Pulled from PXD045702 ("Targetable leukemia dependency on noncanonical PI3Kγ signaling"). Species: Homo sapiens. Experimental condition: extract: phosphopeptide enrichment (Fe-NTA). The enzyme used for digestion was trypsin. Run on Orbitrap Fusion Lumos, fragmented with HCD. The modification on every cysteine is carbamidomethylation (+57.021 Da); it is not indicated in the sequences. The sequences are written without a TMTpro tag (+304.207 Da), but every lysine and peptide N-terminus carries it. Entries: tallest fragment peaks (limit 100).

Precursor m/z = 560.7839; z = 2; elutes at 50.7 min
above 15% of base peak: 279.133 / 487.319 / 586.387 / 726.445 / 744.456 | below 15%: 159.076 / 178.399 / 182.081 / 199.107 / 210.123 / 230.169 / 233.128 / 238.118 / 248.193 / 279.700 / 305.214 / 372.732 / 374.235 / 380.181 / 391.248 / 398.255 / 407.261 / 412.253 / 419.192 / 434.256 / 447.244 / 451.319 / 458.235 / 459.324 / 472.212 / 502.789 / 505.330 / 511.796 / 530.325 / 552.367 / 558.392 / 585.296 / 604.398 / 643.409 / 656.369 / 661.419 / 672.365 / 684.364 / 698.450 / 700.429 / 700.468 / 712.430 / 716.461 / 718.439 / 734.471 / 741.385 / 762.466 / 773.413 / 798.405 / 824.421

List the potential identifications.
S(ph)LVGTPY (confidence 0.99)

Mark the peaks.
- internal-GT, 159.076
- y1, 182.081
- internal-TP, 199.107
- y2, 279.133
- tag ion, 305.214
- y3, 380.181
- y4-H2O, 419.192
- b1, 472.212
- b2-H3PO4, 487.319
- p-H3PO4²⁺, 511.796
- b2, 585.296
- b3-H3PO4, 586.387
- b4-H3PO4, 643.409
- a3, 656.369
- b3, 684.364
- b4, 741.385
- b5-H3PO4, 744.456
- b5-H2O, 824.421

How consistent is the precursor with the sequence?
-0.5 ppm, based on a calculated m/z of 560.7842.